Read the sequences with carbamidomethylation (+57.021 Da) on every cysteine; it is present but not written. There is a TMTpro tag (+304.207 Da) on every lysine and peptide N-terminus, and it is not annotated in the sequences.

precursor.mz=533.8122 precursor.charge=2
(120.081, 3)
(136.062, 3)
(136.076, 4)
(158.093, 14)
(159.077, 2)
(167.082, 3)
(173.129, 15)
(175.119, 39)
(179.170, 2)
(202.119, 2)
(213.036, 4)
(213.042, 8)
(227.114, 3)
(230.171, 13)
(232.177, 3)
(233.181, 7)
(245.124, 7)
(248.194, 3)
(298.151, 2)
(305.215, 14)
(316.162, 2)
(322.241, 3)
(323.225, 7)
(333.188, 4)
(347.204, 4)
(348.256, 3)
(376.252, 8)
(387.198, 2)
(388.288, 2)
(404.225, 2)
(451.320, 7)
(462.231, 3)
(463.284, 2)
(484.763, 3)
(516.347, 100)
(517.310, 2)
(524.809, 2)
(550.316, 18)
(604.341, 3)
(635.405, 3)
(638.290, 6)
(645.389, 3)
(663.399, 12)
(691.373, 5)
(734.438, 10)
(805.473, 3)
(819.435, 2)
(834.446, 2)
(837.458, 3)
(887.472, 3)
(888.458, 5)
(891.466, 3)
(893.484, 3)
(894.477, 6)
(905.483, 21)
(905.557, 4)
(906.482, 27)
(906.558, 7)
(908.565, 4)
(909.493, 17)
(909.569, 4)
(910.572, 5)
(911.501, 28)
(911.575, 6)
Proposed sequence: ASSIAASR
Posterior probability: 0.50
Also possible: ASSLAASR [0.50]
I/L variants: identical fragment masses.
Peak annotations for the leading candidate:
158.093: y1-NH3
175.119: y1
245.124: y2-NH3
305.215: intact tag
316.162: y3-NH3
333.188: y3
348.256: a1
376.252: b1
387.198: y4-NH3
404.225: y4
463.284: b2
517.310: y5
524.809: prec-H2O++
550.316: b3
604.341: y6
635.405: a4
645.389: b4-H2O
663.399: b4
691.373: y7
734.438: b5
805.473: b6

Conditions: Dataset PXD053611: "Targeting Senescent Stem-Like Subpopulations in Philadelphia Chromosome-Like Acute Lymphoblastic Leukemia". The specimen is from Mus musculus. Experimental condition: run type: fraction series; material: leukemia cells from xenograft; health: CRLF2-rearranged Ph-like B-cell acute lymphoblastic leukemia; treatment: ruxolitinib in vivo; extract: TiO2 phosphopeptide enrichment; mixed channels: ruxolitinib 0, 3, 7, 28, 56 days in two xenograft models; fraction: 17. Protein cleavage by trypsin. Acquisition details: instrument Q Exactive HF, fragmentation HCD.